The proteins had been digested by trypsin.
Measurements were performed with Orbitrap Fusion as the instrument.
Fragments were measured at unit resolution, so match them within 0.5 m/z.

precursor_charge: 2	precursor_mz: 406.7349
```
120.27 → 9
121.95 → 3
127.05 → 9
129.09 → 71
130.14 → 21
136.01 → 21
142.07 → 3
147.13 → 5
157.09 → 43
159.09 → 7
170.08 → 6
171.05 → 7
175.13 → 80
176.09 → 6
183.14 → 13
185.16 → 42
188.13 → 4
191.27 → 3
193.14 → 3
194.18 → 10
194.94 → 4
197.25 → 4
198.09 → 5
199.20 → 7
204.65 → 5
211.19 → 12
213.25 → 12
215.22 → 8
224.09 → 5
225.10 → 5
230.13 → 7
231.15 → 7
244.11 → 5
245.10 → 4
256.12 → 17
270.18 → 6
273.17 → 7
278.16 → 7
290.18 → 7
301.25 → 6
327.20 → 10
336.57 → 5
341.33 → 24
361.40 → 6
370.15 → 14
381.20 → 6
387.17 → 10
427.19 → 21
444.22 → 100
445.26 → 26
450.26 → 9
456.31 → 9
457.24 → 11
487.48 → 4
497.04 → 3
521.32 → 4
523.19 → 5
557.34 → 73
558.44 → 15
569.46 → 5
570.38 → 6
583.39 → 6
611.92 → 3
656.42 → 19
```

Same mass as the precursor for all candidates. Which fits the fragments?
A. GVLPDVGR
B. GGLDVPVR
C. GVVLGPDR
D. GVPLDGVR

The answer is GVVLGPDR, option C.

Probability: 99%
Fragment annotation: y1 (175.13), y2 (290.18), y3 (387.17), y4 (444.22), y5 (557.34), y6 (656.42), b2 (157.09), b3 (256.12), y3-NH3 (370.15), y4-NH3 (427.19), a2 (129.09), y4 M+1 (445.26), y5 M+1 (558.44)